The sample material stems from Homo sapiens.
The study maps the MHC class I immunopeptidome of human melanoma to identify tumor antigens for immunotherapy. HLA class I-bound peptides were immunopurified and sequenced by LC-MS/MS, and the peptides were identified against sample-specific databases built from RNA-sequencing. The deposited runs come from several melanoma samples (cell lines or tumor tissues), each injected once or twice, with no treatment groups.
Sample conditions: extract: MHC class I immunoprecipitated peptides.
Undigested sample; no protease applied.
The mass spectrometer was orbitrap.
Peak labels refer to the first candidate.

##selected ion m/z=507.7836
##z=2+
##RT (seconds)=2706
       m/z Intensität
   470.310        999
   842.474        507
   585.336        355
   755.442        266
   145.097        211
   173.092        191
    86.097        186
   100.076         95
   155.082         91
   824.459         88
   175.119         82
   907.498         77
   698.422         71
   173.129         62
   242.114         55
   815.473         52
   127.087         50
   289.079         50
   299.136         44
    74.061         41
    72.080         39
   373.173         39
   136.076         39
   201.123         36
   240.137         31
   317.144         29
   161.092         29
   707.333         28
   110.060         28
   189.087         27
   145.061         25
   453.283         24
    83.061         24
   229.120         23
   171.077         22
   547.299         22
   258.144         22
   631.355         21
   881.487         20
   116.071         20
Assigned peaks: 175.119 = y1 +R; 470.310 = y4 +PVV; 585.336 = y5 +D; 698.422 = y6 +I; 755.442 = y7 +G; 842.474 = y8 +S; 173.092 = b2 +AT; 317.144 = b4 +SG; 453.283 = y4-NH3; 824.459 = y8-H2O; 155.082 = b2-H2O; 242.114 = b3-H2O; 299.136 = b4-H2O; 145.097 = a2; 145.061 = int. SG; 161.092 = int. TS-CO; 171.077 = int. TS-H2O; 189.087 = int. TS; 201.123 = int. ID-CO; 229.120 = int. ID; 258.144 = int. SGI; 373.173 = int. SGID; 72.080 = immonium V; 74.061 = immonium T; 86.097 = immonium L/I
Candidates, best first:
  ATSGIDPVVR 0.99
Theoretical neutral mass: 1013.5506 Da
Precursor mass error: +2.1 ppm
Explained intensity: 85%
Bond coverage: 6 of 9
Source protein: WD and tetratricopeptide repeats protein 1 (WDTC1, Q8N5D0)
Position in protein: 596-605
Taxon: Homo sapiens
Neutral mass: 1013.553 Da
Order not fixed by the main ion series: A1-T2, P7-V9